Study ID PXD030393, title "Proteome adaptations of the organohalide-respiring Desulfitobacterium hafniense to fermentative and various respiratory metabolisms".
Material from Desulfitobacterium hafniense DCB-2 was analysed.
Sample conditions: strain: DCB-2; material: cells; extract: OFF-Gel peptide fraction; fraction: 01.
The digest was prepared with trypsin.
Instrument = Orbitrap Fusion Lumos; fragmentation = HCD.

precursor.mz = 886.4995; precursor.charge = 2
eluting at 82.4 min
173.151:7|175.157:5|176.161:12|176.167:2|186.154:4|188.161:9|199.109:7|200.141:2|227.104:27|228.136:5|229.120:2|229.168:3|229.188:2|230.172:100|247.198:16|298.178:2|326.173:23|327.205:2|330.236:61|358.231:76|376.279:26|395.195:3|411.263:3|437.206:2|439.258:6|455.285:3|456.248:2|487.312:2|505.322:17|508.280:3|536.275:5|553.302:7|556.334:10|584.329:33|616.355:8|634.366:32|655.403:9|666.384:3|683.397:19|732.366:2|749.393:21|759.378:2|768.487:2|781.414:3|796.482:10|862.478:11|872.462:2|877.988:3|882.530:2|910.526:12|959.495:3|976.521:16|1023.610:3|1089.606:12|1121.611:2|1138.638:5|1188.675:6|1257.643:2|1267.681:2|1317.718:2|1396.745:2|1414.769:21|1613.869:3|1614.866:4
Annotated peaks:
376.28: y1
505.32: y2
634.37: y3
749.39: y4
862.48: y5
976.52: y6
1089.61: y7
1188.68: y8
1317.72: y9
1414.77: y10
358.23: b1
455.29: b2
584.33: b3
683.40: b4
796.48: b5
910.53: b6
1023.61: b7
1138.64: b8
1267.68: b9
487.31: y2-18
616.36: y3-18
732.37: y4-17
959.50: y6-17
1121.61: b8-17
330.24: a1
556.33: a3
655.40: a4
768.49: a5
882.53: a6
877.99: precursor-17^2
199.11: internal PE-28
200.14: internal LN-28
227.10: internal PE
228.14: internal LN
229.12: internal EV
326.17: internal PEV
327.21: internal VLN
439.26: internal PEVL
456.25: internal EVLN
553.30: internal PEVLN
666.38: internal PEVLNI
230.17: whole tag
Suggested sequence: [+229.1629]-QPEVLNIDEEK[+229.1629] [0.99]
Molecular formula: C72[13C]8H132N16[15N]2O26; Theoretical neutral mass: 1770.9769 Da; Precursor error: +4.2 ppm; Backbone bonds with an ion: 10 of 10; From protein: Small ribosomal subunit protein bS16 (rpsP, B8FRL6); Precursor neutral mass: 1770.984 Da; Order taken from the database: none